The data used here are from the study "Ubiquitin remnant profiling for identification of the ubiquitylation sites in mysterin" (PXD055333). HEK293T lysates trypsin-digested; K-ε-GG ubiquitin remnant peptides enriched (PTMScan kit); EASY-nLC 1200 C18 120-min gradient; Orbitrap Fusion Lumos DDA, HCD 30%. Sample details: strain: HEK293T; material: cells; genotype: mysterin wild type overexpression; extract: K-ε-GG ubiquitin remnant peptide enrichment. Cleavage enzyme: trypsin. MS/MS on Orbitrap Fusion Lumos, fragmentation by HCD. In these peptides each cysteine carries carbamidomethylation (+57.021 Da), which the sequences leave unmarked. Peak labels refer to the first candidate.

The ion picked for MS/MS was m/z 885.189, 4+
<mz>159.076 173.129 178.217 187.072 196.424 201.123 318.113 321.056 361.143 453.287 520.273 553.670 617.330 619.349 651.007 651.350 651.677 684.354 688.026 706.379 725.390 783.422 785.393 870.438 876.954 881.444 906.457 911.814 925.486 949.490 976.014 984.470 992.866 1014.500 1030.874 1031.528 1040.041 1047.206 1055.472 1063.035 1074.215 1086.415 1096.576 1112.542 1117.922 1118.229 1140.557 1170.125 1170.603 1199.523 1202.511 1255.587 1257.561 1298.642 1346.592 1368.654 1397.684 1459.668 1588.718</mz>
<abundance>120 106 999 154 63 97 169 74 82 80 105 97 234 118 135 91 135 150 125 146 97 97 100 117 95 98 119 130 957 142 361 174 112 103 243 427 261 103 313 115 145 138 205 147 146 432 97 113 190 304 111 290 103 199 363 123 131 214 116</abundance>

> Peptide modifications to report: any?
Yes, specifically a diglycine remnant of ubiquitin on K17.

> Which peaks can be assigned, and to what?
y5: 520.273
y6: 619.349
y7: 706.379
y9: 984.470
y10: 1112.542
y12: 1298.642
y13: 1397.684
y15++: 876.954
y16++: 925.486
y16+++: 617.330
y17++: 976.014
y17+++: 651.007
y18++: 1040.041
y19++: 1096.576
y20++: 1170.125
y24+++: 911.814
y28+++: 1074.215
b2: 187.072
b3: 318.113
b10: 1086.415
b11: 1199.523
b12: 1346.592
b13: 1459.668
b17++: 1014.500
y18-NH3++: 1031.528
a2: 159.076
int(SL-CO): 173.129
int(SL): 201.123

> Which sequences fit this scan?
{"GEMMDLQHGSLFLQTPK[GG]IVADKDYSVTANSK": "98%"}

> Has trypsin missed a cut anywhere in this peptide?
The number of missed sites is 1: after K22.

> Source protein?
L-lactate dehydrogenase B chain (LDHB, P07195), residues 61 to 91.